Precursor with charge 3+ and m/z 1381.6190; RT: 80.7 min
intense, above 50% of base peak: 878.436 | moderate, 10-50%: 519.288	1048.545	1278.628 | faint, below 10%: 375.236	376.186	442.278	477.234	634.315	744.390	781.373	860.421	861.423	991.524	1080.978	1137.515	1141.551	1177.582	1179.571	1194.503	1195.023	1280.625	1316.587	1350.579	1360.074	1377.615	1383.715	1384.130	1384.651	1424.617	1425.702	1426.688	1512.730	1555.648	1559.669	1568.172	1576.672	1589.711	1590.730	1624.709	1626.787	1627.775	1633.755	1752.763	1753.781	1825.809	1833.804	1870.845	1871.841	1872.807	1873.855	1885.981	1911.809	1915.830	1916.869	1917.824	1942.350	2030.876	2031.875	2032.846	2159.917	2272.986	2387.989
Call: FIDTPGIWQHC[Carbamidomethyl]SFYYDQ[Deamidated]LDENSFTEGIPFDGSSIR
Posterior probability: 0.90
Next best: FIDTPGIWQHC[Carbamidomethyl]SFYYDQLDEN[Deamidated]SFTEGIPFDGSSIR (0.05)
Modified residues: carbamidomethylation on C11 and deamidation on Q17; Calculated mass: 4141.8316 Da; Intensity explained: 77%; Backbone bonds with an ion: 22 of 34; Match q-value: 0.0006; Source protein: Glutamine synthetase (glnA, P77961); Protein positions: 24-58
Peaks accounted for for the first candidate: 375.236 [y(3)], 376.186 [b(3)], 477.234 [b(4)], 519.288 [y(5)], 634.315 [y(6)], 744.390 [b(7)], 781.373 [y(7)], 860.421 [y(8)-H2O], 861.423 [y(8)-NH3], 878.436 [y(8)], 991.524 [y(9)], 1048.545 [y(10)], 1177.582 [y(11)], 1194.503 [b(19)^2], 1278.628 [y(12)], 1350.579 [b(22)-H2O^2], 1425.702 [y(13)], 1512.730 [y(14)], 1568.172 [b(26)-NH3^2], 1576.672 [b(26)^2], 1589.711 [b(13)], 1624.709 [b(27)-NH3^2], 1626.787 [y(15)], 1752.763 [b(14)], 1753.781 [b(14) iso1], 1833.804 [y(31)^2], 1870.845 [y(17)], 1871.841 [y(17) iso1], 1915.830 [b(15)], 2030.876 [b(16)], 2031.875 [b(16) iso1], 2159.917 [b(17)], 2272.986 [b(18)], 2387.989 [b(19)]

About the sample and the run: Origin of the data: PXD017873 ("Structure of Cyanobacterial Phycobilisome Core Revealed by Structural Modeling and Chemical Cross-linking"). Material from Synechocystis sp. PCC 6803 substr. GT-S was analysed. Digestion: trypsin. Data were collected on Q Exactive HF.